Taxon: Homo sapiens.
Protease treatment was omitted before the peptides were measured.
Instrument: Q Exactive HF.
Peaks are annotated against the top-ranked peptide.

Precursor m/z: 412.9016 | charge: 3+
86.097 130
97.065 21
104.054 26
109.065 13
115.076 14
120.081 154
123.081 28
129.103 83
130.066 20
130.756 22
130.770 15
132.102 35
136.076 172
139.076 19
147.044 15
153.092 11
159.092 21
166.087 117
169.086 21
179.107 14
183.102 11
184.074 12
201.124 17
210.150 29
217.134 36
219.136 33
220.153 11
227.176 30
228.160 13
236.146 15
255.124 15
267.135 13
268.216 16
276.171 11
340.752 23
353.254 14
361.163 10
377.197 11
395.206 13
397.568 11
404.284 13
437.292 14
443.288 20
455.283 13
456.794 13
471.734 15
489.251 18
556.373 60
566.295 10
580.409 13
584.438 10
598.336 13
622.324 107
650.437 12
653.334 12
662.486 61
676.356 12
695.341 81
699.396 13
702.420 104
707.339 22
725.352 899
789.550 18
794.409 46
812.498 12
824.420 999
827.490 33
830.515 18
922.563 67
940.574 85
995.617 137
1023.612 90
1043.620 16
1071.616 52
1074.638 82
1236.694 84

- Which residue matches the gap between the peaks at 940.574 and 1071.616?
  Subtraction gives 131.042, which matches the residue mass of methionine (M) (131.040).

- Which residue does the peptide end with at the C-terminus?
  F (phenylalanine).

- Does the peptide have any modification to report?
  No reportable modification.

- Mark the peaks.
  166.087 y1+ +F, 653.334 y5+, 236.146 b3++ +RKW, 699.396 b5+ +LD, 827.490 b6+ +K, 940.574 b7+ +L, 1071.616 b8+ +M, 922.563 b7-H2O+, 443.288 a3+, 1043.620 a8+, 1236.694 precursor+, 86.097 imm L/I, 104.054 imm M, 120.081 imm F, 159.092 imm W

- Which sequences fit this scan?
  RKWLDKLMF
Probability: 0.99

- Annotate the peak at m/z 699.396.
  That's b5+ at m/z 699.396, in other words the first 5 residues (RKWLD), charge 1+.

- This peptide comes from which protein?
  Elongator complex protein 1 (ELP1, O95163), residues 730 to 738.

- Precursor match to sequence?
  Using the theoretical m/z of 412.9022, one obtains an error of -1.5 ppm.

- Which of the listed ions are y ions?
  y1 and y5.